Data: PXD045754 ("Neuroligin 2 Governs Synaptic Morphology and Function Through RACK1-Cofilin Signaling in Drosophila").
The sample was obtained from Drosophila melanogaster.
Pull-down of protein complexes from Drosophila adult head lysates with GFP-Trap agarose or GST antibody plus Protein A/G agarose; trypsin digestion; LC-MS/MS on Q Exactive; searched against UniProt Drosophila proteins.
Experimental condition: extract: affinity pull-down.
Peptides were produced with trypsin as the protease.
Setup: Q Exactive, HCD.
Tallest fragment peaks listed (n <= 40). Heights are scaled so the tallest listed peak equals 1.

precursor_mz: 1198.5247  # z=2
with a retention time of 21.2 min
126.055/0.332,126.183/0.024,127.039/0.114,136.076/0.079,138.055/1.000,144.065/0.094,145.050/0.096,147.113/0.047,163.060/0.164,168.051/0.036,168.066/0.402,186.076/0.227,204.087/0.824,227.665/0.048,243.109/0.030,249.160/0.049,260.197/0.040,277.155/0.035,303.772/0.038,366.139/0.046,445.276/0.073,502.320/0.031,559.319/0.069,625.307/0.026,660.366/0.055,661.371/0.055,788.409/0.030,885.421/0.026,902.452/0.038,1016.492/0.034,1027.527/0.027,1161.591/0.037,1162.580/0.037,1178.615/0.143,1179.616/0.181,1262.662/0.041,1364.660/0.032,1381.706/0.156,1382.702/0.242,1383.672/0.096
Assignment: YLN[+1216.4229]QTNANIK isolated at M+1 (strong)
Modifications: an N-glycan of composition HexNAc2Hex5 on N3; Molecular formula: C97H159N17O52; Intensity explained: 75%; Cleavages seen: 6 of 9; From protein: Laminin subunit beta-1 (LanB1, P11046); Residues: 1491-1500; Order not fixed by the main ion series: Y1-L2, N3-Q4, A7-N8
What each peak is:
ion	m/z
y1 +K	147.113
y2 +I	260.197
y4 +AN	445.276
y5 +N	559.319
y6 +T	660.366
b2 +YL	277.155
a2	249.160
HexNAc fragment oxonium	138.055
HexNAc fragment oxonium	144.065
HexNAc-2H2O oxonium	168.066
HexNAc-H2O oxonium	186.076
HexNAc oxonium	204.087
HexHexNAc oxonium	366.139
Y0	1178.615
Y1	1381.706
int(NQ)	243.109
immonium Y	136.076
y6 iso1	661.371
Y0 iso1	1179.616
Y1 iso1	1382.702